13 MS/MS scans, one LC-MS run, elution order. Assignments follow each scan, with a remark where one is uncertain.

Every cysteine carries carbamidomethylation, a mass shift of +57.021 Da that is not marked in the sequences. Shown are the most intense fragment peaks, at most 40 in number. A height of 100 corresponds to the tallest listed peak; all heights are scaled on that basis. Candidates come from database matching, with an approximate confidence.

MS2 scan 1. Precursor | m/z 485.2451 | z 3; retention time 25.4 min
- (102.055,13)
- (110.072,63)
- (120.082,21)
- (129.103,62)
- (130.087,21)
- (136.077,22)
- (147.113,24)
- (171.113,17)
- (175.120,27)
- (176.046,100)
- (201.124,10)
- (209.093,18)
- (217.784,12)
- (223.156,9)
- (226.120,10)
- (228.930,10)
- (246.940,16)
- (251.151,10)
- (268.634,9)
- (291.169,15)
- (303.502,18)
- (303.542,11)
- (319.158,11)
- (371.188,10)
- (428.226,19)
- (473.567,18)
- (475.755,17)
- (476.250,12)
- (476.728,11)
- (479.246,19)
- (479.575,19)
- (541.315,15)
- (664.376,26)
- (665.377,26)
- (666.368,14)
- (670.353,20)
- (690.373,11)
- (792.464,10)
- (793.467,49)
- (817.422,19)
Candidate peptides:
- [Acetyl]-KNHNTFEIHGSK, probability 0.55
- another sequence or form, probability 0.45
Precursor neutral mass: 1452.713 Da
Fragment ions:
- 102.055: imm E
- 110.072: imm H
- 120.082: imm F
- 129.103: y1-H2O
- 130.087: y1-NH3
- 147.113: y1
- 171.113: b1
- 268.634: b4++
- 291.169: y3
- 319.158: b5++
- 428.226: y4
- 479.246: precursor-H2O+++
- 479.575: precursor-NH3+++
- 541.315: y5
- 670.353: y6
- 817.422: y7

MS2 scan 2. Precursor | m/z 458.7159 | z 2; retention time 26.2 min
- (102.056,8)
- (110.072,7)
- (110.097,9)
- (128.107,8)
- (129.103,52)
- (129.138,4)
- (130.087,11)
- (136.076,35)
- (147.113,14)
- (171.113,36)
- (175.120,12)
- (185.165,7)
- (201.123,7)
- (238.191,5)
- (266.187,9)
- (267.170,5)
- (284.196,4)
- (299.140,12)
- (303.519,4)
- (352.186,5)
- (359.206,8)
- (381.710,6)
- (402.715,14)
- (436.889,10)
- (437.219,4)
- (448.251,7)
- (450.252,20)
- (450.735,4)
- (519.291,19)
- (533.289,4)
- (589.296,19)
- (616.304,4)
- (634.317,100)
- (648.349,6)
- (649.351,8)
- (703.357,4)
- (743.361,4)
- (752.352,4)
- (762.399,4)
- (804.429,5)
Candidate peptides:
- YYTEPSR via the M+1 peak, probability 0.75
- another sequence or form, probability 0.25
Precursor neutral mass: 915.417 Da (M+1 peak)
Fragment ions:
- 102.056: imm E
- 136.076: imm Y
- 175.120: y1
- 299.140: a2
- 359.206: y3
- 589.296: y5
- 752.352: y6

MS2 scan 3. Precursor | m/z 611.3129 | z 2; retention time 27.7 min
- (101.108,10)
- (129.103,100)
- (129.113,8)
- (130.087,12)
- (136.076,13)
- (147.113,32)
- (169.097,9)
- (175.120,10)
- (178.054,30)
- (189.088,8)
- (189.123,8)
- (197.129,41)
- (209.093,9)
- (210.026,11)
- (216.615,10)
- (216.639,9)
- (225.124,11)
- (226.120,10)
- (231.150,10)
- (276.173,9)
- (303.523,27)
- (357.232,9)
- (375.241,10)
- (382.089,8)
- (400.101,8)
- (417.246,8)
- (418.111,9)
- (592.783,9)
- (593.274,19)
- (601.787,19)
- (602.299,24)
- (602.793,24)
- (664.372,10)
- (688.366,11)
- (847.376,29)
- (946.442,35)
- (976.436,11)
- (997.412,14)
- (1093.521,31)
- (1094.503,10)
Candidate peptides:
- KFVGDEQ[Deamidated]GNVK, probability 0.90
Modifications: deamidation on Q7
Precursor error: +6.2 ppm
Precursor neutral mass: 1220.611 Da
Fragment ions:
- 101.108: a1
- 129.103: y1-H2O
- 130.087: y1-NH3
- 147.113: y1
- 276.173: b2
- 357.232: b3-H2O
- 375.241: b3
- 417.246: y4
- 602.299: precursor-H2O++
- 602.793: precursor-NH3++
- 847.376: y8
- 946.442: y9
- 976.436: b9
- 1093.521: y10

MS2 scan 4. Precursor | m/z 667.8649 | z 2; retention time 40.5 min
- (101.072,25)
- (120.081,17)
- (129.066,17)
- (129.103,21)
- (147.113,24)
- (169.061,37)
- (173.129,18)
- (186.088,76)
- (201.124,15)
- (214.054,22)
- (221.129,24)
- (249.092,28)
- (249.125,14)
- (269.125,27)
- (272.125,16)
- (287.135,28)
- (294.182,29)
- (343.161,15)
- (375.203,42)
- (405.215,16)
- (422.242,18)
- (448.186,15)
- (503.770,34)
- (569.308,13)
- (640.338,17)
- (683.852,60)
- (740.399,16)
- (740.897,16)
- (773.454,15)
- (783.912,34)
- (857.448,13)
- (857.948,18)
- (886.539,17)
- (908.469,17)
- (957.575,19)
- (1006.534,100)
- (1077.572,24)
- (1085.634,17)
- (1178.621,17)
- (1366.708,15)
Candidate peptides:
- TM[Oxidation]QAIQQGLSIK via the M+1 peak, probability 0.90
Modifications: oxidation on M2
Precursor neutral mass: 1333.715 Da (M+1 peak)
Fragment ions:
- 101.072: imm Q
- 129.103: y1-H2O
- 147.113: y1
- 249.092: b2
- 448.186: b4
- 773.454: y7
- 886.539: y8
- 957.575: y9
- 1085.634: y10

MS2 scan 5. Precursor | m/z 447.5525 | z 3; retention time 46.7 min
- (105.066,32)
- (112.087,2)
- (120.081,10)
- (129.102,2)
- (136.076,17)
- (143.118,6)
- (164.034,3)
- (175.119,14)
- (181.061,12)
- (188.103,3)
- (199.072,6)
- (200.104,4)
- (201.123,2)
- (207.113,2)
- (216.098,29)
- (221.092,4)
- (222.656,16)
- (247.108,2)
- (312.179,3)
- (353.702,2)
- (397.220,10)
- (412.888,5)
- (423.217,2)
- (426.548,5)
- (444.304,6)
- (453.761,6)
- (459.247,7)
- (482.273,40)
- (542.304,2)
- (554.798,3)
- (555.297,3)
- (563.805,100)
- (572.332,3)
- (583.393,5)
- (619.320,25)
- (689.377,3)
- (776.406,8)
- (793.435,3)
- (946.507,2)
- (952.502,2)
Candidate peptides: no peptide assigned
Precursor neutral mass: 1339.636 Da

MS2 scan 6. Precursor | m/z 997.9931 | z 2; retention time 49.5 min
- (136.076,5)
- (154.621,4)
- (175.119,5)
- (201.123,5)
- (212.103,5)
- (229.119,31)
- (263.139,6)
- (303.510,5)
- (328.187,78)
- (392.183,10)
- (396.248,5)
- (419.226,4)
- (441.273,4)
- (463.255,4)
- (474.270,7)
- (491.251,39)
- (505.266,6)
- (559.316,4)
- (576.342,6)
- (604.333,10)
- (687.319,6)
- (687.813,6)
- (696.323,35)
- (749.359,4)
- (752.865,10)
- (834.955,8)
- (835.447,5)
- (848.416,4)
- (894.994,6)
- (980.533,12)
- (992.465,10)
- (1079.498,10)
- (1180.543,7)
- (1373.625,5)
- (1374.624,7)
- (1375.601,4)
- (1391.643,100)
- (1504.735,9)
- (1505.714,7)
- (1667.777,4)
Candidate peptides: no peptide assigned
Precursor neutral mass: 1993.972 Da

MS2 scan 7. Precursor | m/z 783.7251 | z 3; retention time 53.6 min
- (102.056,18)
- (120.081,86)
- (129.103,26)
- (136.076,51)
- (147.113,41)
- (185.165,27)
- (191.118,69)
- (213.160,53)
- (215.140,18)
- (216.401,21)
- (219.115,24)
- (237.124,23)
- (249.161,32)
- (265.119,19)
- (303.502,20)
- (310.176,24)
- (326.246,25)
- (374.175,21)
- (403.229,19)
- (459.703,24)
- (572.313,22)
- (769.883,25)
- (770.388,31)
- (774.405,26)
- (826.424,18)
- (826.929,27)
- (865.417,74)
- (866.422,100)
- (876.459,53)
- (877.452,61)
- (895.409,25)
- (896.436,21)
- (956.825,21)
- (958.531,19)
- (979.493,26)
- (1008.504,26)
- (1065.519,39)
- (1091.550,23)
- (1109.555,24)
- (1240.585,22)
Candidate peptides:
- AFDNFTIVIDSDGRQQMVYK via the M+2 peak, probability 0.50
- AFDN[Deamidated]FTIVIDSDGRQQMVYK via the M+1 peak, probability 0.10
- AFDNFTIVIDSDGRQQ[Deamidated]MVYK via the M+1 peak, probability 0.05
- AFDNFTIVIDSDGRQ[Deamidated]QMVYK via the M+1 peak, probability 0.05
- another sequence or form, probability 0.30
Precursor neutral mass: 2348.153 Da (M+2 peak)
Fragment ions, assuming the first:
- 120.081: imm F
- 129.103: y1-H2O
- 136.076: imm Y
- 147.113: y1
- 191.118: a2
- 219.115: b2
- 310.176: y2
- 326.246: int. IVI
- 769.883: y13++
- 770.388: y13++ M+1
- 826.424: y14++
- 826.929: y14++ M+1

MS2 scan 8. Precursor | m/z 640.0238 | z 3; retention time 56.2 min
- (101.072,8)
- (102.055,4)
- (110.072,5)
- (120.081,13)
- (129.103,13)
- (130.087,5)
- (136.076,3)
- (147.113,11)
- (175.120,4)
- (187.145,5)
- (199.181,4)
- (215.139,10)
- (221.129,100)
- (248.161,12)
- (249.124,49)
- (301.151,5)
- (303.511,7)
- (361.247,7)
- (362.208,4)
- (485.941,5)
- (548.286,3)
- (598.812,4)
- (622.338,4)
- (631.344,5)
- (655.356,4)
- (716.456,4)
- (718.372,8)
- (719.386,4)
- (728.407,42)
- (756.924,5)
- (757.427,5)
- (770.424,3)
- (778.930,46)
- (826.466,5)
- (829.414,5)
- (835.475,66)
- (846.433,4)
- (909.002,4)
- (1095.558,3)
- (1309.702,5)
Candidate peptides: none found
Precursor neutral mass: 1917.050 Da

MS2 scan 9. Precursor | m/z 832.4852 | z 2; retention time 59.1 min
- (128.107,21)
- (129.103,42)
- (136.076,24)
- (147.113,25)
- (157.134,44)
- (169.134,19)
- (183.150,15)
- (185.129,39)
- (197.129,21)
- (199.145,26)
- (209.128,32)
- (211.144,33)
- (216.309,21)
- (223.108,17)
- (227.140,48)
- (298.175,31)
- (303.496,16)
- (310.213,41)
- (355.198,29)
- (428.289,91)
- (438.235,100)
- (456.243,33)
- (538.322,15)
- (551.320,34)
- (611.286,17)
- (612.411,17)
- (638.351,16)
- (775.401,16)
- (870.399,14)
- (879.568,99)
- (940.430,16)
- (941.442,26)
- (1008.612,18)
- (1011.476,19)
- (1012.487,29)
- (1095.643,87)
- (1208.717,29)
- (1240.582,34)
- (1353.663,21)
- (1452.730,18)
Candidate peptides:
- [Acetyl]-LAAGTISEPAVALPLAK, probability 0.80
- another sequence or form, probability 0.20
Precursor neutral mass: 1662.956 Da
Fragment ions:
- 128.107: a1
- 129.103: y1-H2O
- 147.113: y1
- 157.134: int. AL-CO
- 183.150: int. LP-CO
- 185.129: int. AL
- 199.145: a2
- 209.128: b2-H2O
- 211.144: int. LP
- 227.140: b2
- 298.175: b3
- 355.198: b4
- 428.289: y4
- 438.235: b5-H2O
- 456.243: b5
- 551.320: b6-H2O
- 612.411: y6
- 638.351: b7-H2O
- 879.568: y9
- 1008.612: y10
- 1095.643: y11
- 1208.717: y12

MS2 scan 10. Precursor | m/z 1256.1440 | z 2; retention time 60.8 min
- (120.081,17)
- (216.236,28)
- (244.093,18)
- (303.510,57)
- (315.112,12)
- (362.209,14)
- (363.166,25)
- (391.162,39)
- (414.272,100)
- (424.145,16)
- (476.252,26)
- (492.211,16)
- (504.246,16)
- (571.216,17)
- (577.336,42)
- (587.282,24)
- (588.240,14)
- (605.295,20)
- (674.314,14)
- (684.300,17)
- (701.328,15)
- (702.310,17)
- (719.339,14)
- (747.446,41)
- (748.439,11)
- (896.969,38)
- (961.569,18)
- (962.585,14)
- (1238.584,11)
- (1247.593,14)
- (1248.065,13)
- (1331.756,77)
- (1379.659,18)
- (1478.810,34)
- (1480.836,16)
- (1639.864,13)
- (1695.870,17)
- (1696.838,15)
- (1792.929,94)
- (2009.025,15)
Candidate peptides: none found
Precursor neutral mass: 2510.273 Da

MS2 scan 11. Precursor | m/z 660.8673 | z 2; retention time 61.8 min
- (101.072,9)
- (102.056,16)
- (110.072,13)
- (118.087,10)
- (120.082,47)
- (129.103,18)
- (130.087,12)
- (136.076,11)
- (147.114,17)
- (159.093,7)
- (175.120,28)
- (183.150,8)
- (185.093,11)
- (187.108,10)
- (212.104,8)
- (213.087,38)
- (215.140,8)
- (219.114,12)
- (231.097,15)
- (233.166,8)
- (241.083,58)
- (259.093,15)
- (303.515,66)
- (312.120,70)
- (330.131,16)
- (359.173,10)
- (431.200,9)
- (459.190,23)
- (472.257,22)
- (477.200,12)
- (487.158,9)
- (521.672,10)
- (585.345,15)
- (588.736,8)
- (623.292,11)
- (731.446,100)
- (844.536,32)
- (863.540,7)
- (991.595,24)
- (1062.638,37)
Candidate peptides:
- [Acetyl]-SEAFIPNFLLK, probability 0.65
- another sequence or form, probability 0.35
Precursor neutral mass: 1319.720 Da
Fragment ions:
- 102.056: a1
- 120.082: imm F
- 129.103: y1-H2O
- 130.087: y1-NH3
- 147.114: y1
- 212.104: int. PN
- 219.114: int. AF
- 231.097: a2
- 241.083: b2-H2O
- 259.093: b2
- 312.120: b3-H2O
- 330.131: b3
- 359.173: int. PNF
- 459.190: b4-H2O
- 472.257: int. FIPN
- 477.200: b4
- 585.345: int. PNFLL
- 731.446: y6
- 844.536: y7
- 991.595: y8
- 1062.638: y9

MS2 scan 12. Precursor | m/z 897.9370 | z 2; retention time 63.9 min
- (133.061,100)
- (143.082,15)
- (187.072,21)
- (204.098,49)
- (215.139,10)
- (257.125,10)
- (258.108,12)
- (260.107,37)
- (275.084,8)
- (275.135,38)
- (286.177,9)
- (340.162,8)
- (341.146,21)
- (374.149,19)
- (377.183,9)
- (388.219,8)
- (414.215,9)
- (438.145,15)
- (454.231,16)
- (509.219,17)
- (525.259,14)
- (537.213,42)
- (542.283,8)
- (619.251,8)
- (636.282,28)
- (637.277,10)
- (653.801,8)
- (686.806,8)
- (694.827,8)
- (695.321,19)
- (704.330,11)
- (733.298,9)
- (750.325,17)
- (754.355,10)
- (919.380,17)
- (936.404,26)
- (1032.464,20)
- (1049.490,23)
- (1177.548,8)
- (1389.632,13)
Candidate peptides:
- VCNYVNWIQQ[Deamidated]TIAAN, probability 0.55
- VCNYVNWIQQTIAAN via the M+1 peak, probability 0.40
Precursor neutral mass: 1793.859 Da
Fragment ions, assuming the first:
- 133.061: y1
- 143.082: int. AA
- 187.072: y2-NH3
- 204.098: y2
- 215.139: int. TI
- 257.125: y3-H2O
- 258.108: y3-NH3
- 260.107: b2
- 275.135: y3
- 286.177: int. TIA
- 374.149: b3
- 377.183: int. NYV
- 388.219: y4
- 414.215: int. NWI
- 438.145: int. CNY
- 509.219: a4
- 537.213: b4
- 619.251: b5-NH3
- 636.282: b5
- 733.298: b6-NH3
- 750.325: b6
- 919.380: b7-NH3
- 936.404: b7
- 1032.464: b8-NH3
- 1049.490: b8
- 1177.548: b9
- 1389.632: b11-H2O

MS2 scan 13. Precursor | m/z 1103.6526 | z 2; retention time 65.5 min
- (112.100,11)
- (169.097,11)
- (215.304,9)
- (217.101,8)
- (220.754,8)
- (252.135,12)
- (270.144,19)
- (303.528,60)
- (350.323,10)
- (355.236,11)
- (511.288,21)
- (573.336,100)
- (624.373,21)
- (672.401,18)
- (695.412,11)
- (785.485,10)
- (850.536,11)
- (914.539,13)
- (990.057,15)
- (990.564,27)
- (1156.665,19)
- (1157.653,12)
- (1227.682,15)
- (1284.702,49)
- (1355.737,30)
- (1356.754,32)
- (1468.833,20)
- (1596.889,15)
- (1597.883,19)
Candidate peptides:
- LIPATIQLAGAEIELVPTISR via the M+1 peak, probability 0.99
Modifications: none
Precursor neutral mass: 2205.291 Da (M+1 peak)
Fragment ions:
- 169.097: int. PA
- 252.135: int. PAT-H2O
- 270.144: int. PAT
- 355.236: int. IQL
- 511.288: int. PATIQ
- 573.336: y5
- 624.373: int. PATIQL
- 672.401: y6
- 785.485: y7
- 850.536: b8
- 914.539: y8
- 990.057: y19++
- 990.564: y19++ M+1
- 1156.665: y10
- 1227.682: y11
- 1284.702: y12
- 1355.737: y13
- 1468.833: y14
- 1596.889: y15
- 1597.883: y15 M+1

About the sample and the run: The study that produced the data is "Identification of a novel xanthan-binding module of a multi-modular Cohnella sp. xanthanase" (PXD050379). The specimen is from Cohnella sp. Experimental condition: strain: 56 VKM B-36720; genome: JAZDQE000000000; material: culture supernatant (secretome); extract: in-gel tryptic digest. enzyme=trypsin. Spectra from Q Exactive HF, fragmentation method HCD.